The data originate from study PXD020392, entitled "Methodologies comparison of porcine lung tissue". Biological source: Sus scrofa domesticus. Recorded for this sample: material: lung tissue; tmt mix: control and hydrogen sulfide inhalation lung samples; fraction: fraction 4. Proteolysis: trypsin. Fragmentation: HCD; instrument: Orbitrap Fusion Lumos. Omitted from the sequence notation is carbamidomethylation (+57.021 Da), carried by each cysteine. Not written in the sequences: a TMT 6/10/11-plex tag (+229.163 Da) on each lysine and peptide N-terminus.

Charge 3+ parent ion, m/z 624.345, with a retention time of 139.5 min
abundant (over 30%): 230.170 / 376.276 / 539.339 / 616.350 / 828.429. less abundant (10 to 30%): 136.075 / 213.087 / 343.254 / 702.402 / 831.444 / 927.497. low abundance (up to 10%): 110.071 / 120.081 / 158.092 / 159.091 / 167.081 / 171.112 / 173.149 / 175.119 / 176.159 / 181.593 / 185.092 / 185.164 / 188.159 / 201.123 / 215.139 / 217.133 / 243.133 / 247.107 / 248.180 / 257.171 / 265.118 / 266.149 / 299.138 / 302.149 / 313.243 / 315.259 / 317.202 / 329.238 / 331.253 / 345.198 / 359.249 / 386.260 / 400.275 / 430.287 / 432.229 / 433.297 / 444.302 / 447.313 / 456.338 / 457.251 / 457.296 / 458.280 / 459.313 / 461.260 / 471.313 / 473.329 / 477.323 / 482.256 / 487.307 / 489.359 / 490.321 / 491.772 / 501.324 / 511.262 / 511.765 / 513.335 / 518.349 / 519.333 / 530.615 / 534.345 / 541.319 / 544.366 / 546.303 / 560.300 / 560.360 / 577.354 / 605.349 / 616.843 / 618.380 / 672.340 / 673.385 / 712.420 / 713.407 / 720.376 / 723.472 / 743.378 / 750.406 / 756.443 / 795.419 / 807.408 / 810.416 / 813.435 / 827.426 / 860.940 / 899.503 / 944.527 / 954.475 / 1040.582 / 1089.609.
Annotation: 376.276 y1 +K, 539.339 y2 +Y, 702.402 y3 +Y, 831.444 y4 +E, 944.527 y5 +L, 343.254 b1 +L, 444.302 b2 +T, 501.324 b3 +G, 616.350 b4 +D, 713.407 b5 +P, 828.429 b6 +D, 927.497 b7 +V, 1040.582 b8 +L, 359.249 y1-NH3, 813.435 y4-H2O, 810.416 b6-H2O, 315.259 a1, 473.329 a3, 899.503 a7, 185.092 int. DP-CO, 213.087 int. DP, 215.139 int. LE-CO, 243.133 int. LE, 136.075 imm. Y, 230.170 tag ion
Suggested sequence: LTGDPDVLEYYK
How sure: 99%
Chemical formula: C81[13C]8H137N15[15N]2O26; Explained intensity: 72%; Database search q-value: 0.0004; Neutral mass: 1870.013 Da